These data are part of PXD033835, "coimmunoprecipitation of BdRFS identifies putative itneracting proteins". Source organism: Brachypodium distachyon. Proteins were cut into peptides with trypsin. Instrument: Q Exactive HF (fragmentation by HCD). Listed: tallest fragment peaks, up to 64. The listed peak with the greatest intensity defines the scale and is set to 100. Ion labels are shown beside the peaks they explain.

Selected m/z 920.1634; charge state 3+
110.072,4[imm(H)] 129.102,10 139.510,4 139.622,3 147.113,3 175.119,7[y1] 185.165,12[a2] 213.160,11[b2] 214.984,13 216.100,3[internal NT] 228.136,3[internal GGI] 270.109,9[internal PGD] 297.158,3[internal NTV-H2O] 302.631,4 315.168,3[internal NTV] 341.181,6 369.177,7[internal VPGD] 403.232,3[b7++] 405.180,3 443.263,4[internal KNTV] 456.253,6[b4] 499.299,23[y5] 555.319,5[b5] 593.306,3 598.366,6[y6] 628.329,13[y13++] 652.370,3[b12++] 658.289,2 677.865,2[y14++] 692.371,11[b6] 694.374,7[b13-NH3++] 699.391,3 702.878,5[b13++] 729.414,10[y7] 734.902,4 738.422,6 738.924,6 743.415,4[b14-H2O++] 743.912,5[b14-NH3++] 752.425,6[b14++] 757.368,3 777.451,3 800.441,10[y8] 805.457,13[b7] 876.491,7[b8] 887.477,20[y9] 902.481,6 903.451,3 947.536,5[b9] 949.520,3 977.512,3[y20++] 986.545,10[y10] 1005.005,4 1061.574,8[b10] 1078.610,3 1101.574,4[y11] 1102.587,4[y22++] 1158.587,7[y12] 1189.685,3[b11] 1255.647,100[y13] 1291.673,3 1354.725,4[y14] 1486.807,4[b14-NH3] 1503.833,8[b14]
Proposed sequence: VLENVHIAANKNTVPGDVSAMVPGGIR - confident
Mods: none
Molecular formula: C119H200N36O37S
Calculated mass: 2757.4596 Da
Error: +3.2 ppm
Share of listed intensity explained: 80%
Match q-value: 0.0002
From protein: Serine hydroxymethyltransferase (LOC100843106, I1GNI8)
Measured neutral mass: 2757.468 Da
Residues the ladder does not order: V1-L2, E3-N4, P23-I26